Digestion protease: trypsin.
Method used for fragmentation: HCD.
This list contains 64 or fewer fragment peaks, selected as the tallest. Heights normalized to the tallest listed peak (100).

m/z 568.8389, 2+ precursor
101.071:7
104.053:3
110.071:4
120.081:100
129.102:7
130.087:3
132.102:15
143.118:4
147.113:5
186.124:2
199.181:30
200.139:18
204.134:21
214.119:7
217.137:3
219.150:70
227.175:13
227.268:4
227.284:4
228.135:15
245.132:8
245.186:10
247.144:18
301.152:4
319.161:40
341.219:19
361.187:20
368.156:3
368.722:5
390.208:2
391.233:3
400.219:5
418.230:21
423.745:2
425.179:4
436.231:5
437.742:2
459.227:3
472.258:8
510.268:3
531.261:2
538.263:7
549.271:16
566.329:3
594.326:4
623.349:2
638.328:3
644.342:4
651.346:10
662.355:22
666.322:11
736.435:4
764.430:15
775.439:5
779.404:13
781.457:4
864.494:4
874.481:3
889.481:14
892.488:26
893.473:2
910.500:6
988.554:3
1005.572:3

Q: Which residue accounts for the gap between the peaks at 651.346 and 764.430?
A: Delta = 113.084; match: leucine or isoleucine (L/I) (residue mass 113.084).

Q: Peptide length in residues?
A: Its length is 10 residues.

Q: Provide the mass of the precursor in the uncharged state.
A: The m/z less the proton mass (1.00728), all multiplied by 2, is 1135.663 Da.

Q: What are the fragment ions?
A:
101.07 → Imm-Q
110.07 → Imm-H
132.10 → y1
199.18 → a2
227.18 → b2
245.19 → y2
368.16 → internal-TEH
425.18 → internal-TEHG
436.23 → internal-HGIQ
437.74 → b8-H2O²⁺
566.33 → a5
594.33 → b5
623.35 → a6
651.35 → b6
736.44 → a7
764.43 → b7
864.49 → a8
874.48 → b8-H2O
892.49 → b8
893.47 → y8-NH3
910.50 → y8
988.55 → b9-NH3
1005.57 → b9

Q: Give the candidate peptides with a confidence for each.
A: LLTEHGIQLL
Match probability: 98%

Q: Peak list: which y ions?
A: y1, y2 and y8.

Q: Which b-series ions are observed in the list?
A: b2, b5, b6, b7, b8 and b9.

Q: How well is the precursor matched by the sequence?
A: The m/z calculates to 568.8373, so the error is +2.8 ppm.